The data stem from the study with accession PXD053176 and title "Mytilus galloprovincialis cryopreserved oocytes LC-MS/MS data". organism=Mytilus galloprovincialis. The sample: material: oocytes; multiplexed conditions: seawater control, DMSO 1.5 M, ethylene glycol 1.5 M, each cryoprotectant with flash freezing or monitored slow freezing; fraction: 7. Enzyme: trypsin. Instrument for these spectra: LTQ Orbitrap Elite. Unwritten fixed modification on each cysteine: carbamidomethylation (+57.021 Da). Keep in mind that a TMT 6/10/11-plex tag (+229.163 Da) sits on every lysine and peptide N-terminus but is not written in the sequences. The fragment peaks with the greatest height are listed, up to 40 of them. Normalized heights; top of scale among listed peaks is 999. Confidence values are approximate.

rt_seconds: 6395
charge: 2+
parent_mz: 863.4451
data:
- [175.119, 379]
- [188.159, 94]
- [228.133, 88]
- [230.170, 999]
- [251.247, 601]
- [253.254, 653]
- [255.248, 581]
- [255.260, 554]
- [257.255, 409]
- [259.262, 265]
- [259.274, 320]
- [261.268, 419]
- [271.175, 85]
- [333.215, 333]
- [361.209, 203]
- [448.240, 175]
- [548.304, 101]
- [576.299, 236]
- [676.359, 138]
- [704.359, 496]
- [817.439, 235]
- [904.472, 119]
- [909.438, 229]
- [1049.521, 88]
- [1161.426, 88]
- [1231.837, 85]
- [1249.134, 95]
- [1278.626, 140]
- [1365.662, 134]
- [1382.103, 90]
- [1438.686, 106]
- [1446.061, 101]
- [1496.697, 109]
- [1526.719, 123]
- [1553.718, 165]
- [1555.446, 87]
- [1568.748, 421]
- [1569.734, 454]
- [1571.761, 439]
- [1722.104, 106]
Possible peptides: {"MSQQISTMTSNIR": "very strong, 99%"}
Formula: C67[13C]4H125N20[15N]O24S2
Monoisotopic mass: 1724.8752 Da
Precursor error: +0.2 ppm
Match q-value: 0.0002
Fragment assignments: y1 (175.119); y8 (909.438); y11 (1278.626); y12 (1365.662); b1 (361.209); b2 (448.240); b3 (576.299); b4 (704.359); b5 (817.439); b6 (904.472); b11 (1438.686); y2-NH3 (271.175); a1 (333.215); a3 (548.304); a4 (676.359); intact tag (230.170)